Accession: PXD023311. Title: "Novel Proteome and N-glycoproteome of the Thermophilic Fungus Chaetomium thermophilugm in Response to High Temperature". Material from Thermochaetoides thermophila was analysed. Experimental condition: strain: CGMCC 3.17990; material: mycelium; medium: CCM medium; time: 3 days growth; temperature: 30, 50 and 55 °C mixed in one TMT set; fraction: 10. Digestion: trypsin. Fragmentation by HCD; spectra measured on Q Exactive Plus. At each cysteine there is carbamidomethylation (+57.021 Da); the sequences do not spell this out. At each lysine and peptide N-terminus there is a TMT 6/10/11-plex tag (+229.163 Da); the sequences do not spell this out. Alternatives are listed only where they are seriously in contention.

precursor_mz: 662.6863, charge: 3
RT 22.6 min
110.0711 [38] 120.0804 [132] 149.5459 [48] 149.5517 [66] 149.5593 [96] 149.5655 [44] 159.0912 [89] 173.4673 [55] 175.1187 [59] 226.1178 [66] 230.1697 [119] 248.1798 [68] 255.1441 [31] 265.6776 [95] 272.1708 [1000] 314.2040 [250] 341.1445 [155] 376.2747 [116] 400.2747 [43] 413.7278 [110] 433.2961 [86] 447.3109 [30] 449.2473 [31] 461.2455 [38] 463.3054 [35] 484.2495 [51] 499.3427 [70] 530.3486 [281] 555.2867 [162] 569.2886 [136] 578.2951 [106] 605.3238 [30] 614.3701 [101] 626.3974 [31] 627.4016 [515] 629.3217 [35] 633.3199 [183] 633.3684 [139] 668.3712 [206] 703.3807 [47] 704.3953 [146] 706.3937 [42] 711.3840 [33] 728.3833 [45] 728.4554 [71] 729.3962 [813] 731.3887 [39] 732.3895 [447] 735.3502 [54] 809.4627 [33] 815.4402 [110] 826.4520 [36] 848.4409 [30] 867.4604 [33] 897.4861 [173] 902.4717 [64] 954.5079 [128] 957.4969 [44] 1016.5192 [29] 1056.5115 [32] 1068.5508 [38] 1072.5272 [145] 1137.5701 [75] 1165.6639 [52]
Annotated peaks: y1 +K at 376.2747, y2 +G at 433.2961, y3 +P at 530.3486, y3(2+) at 265.6776, y4 +P at 627.4016, y4(2+) at 314.2040, y5 +T at 728.4554, b4 at 633.3199, b5 +V at 732.3895, b7 +PQ at 957.4969, b8 +D at 1072.5272, y10-H2O(2+) at 668.3712, a4 at 605.3238, a5 at 704.3953, PQD internal at 341.1445, imm. W at 159.0912, intact tag at 230.1697
Likeliest peptide: AMSNVPQDWTPPGK
Probability: 0.99
Mods: only the fixed ones | Elemental formula: C83[13C]8H142N20[15N]2O25S | Precursor error: -3.8 ppm | Source protein: Histone acetyltransferase type B catalytic subunit (CTHT_0069790, G0SHF0) | Residues the ladder does not order: A1-N4, P6-Q7